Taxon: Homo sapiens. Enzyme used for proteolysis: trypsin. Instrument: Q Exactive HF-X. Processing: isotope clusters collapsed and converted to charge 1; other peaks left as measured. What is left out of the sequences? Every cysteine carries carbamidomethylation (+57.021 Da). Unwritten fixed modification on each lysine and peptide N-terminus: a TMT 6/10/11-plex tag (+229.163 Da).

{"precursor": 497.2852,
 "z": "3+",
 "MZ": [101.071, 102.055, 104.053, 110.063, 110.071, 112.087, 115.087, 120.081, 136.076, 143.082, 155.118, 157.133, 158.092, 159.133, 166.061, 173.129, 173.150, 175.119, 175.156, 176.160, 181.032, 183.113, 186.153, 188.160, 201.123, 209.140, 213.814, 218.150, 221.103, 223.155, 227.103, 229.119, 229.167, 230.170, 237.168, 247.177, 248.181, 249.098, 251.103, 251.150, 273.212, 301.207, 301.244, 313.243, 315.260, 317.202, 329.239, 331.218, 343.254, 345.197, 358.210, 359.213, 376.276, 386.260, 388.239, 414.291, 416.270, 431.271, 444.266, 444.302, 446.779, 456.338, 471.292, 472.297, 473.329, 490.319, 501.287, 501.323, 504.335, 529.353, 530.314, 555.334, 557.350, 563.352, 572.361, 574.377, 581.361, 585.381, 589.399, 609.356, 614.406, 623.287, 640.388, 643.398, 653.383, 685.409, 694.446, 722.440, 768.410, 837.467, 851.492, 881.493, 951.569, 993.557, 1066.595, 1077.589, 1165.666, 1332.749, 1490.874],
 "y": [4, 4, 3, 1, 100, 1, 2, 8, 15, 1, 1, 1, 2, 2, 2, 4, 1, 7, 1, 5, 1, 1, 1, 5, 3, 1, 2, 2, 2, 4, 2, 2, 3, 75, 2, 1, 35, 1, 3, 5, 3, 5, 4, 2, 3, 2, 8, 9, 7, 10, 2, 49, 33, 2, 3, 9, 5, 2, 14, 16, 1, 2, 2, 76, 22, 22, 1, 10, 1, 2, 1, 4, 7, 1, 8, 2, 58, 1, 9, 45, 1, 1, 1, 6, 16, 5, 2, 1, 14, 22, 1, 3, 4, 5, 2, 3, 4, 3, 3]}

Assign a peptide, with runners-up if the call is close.
ELHLDYNK [high, 99%]

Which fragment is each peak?
102.055: imm(E)
110.071: imm(H)
136.076: imm(Y)
201.123: internal LD-CO
223.155: internal LH-CO
229.119: internal LD
230.170: tag ion
251.150: internal LH
331.218: a1
359.213: b1
376.276: y1
444.302: a2
472.297: b2
490.319: y2
581.361: a3
609.356: b3
653.383: y3
694.446: a4
722.440: b4
768.410: y4
837.467: b5
881.493: y5

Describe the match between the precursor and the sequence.
The calculated m/z is 497.2854, so the error is -0.3 ppm.

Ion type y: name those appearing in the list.
y1, y2, y3, y4 and y5.

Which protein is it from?
Asporin (ASPN, Q9BXN1), residues 245 to 252.

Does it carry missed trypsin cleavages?
Zero missed sites.